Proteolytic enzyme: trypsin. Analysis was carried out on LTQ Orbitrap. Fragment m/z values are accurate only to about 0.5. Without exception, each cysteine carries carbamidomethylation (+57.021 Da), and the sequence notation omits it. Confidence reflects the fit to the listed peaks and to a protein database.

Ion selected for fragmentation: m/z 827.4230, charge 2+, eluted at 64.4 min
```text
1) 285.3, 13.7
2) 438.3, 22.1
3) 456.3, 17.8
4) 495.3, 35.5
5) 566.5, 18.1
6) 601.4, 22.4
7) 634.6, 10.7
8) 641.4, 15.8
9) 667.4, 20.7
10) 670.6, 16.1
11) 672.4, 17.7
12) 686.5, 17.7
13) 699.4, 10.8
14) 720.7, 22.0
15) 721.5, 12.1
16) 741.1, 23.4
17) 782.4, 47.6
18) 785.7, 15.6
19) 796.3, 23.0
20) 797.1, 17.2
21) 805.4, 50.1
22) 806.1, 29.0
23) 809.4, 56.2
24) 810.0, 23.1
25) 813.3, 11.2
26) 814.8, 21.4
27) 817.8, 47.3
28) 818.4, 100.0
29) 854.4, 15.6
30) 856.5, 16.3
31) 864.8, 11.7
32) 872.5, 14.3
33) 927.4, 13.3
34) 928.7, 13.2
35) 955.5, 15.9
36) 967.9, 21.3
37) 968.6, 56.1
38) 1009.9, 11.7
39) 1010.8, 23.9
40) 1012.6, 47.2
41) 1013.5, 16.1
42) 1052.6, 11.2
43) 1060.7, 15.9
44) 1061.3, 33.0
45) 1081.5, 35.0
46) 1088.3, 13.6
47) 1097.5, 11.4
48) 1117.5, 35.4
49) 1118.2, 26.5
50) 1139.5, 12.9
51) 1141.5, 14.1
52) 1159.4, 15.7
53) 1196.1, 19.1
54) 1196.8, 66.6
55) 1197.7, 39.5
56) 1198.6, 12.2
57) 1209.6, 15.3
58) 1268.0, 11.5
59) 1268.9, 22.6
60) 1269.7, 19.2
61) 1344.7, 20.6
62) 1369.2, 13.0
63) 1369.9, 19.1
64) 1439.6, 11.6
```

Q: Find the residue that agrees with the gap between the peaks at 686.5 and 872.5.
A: They sit 186.0 apart, and that matches tryptophan (W) (residue mass 186.1).

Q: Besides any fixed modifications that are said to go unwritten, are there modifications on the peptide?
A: Yes, record a heavy SILAC label on R14.

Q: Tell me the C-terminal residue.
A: R, that is, arginine.

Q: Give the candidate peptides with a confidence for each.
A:
1. LVTMQIWDTAGQER[+6.0201] | 0.99

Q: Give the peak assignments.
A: y3 = 438.3, y4 = 495.3, y5 = 566.5, y6 = 667.4, b6 = 686.5, y7 = 782.4, p-H2O 2+ = 818.4, b7-H2O = 854.4, b7 = 872.5, y8 = 968.6, y9 = 1081.5, y10 = 1209.6, b12 = 1344.7

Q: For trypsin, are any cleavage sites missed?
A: Count: 0.